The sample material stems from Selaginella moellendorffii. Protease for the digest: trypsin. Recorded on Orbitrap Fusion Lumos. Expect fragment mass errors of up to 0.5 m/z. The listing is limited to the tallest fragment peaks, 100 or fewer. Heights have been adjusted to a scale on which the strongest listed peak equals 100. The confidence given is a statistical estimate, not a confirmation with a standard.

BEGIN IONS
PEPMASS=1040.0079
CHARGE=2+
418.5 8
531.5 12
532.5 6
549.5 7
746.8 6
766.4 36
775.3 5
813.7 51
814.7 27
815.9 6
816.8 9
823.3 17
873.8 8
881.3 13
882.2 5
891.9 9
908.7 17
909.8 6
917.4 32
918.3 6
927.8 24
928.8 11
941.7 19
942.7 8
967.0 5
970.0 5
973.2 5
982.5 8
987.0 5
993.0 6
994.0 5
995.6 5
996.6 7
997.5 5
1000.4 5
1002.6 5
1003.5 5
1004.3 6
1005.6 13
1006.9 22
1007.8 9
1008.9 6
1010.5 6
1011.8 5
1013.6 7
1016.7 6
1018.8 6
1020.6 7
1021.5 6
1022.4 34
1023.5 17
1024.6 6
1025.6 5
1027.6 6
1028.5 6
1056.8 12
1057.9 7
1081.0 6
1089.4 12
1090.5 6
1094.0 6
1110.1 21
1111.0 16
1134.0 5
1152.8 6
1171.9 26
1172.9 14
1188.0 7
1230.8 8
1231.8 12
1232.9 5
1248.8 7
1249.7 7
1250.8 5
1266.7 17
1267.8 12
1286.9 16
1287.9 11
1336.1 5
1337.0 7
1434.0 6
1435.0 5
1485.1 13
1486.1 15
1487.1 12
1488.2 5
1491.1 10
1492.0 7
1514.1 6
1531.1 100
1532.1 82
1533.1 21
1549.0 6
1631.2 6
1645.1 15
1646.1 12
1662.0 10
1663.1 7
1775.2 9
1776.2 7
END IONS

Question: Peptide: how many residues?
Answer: 19 residues.

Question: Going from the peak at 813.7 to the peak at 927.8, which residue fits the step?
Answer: Observed 114.1, residue mass 114.0, matched to asparagine (N).

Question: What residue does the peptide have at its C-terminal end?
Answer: Residue: lysine (K).

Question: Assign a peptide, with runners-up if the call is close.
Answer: FVSTNPFDDENPNALLASK, 99%

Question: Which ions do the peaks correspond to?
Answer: 418.5: y_4+; 813.7: y_8+; 927.8: y_9+; 1056.8: y_10+; 1171.9: y_11+; 1286.9: y_12+; 1434.0: y_13+; 1531.1: y_14+; 766.4: y_14++; 1645.1: y_15+; 823.3: y_15++; 873.8: y_16++; 917.4: y_17++; 549.5: b_5+; 908.7: b_8+; 1152.8: b_10+; 1266.7: b_11+; 1549.0: b_14+; 1662.0: b_15+; 1775.2: b_16+; 1005.6: b_9-H2O+; 1248.8: b_11-H2O+; 531.5: y_5+ or b_5-H2O+; 814.7: y_8+ isotope; 928.8: y_9+ isotope; 1057.9: y_10+ isotope; 1172.9: y_11+ isotope; 1267.8: b_11+ isotope; 1287.9: y_12+ isotope; 1435.0: y_13+ isotope; 1532.1: y_14+ isotope; 1646.1: y_15+ isotope; 1663.1: b_15+ isotope; 1776.2: b_16+ isotope

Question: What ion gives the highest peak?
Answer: The ion at m/z 1531.1 is y_14+, corresponding to the last 14 residues (PFDDENPNALLASK), charge 1+.

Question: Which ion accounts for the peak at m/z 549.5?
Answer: The annotation at m/z 549.5 is b_5+, which stands for the first 5 residues (FVSTN), charge 1+.

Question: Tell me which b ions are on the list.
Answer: b5, b8, b10, b11, b14, b15 and b16.